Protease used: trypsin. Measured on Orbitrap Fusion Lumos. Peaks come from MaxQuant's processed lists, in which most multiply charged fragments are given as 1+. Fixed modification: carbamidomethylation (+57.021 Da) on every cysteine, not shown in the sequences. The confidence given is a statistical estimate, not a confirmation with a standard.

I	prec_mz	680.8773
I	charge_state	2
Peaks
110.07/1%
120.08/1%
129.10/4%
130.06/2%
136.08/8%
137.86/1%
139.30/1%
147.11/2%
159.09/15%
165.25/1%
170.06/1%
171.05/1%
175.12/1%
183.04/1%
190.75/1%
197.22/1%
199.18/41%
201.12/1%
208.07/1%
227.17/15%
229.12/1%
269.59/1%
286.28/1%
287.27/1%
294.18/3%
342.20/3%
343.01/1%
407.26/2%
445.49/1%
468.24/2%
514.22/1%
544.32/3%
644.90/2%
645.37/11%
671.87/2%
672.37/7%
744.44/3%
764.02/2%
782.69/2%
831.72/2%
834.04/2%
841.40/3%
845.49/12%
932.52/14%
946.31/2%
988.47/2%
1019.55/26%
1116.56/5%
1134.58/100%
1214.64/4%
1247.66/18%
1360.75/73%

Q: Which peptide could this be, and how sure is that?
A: LLDSSTVTHLFK, probability 99%

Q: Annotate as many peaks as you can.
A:
y10: 1134.58
p: 1360.75
a2: 199.18
y9: 1019.55
y11: 1247.66
b2: 227.17
y8: 932.52
y7: 845.49
y5: 645.37
y10-H2O: 1116.56
y1-H2O: 129.10
b11: 1214.64
y2: 294.18
y4: 544.32
y6: 744.44
b3: 342.20
y1: 147.11
p-H2O(2+): 671.87
y3: 407.26
immonium H: 110.07
int(TV): 201.12
int(LD): 229.12
immonium F: 120.08

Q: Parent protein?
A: Proteasome subunit alpha type-6 (Psma6, Q9QUM9), residues 60 to 71.

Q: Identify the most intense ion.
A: m/z 1134.58, ion y10, the last 10 residues (DSSTVTHLFK), charge 1+.

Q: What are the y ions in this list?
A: y1, y2, y3, y4, y5, y6, y7, y8, y9, y10 and y11.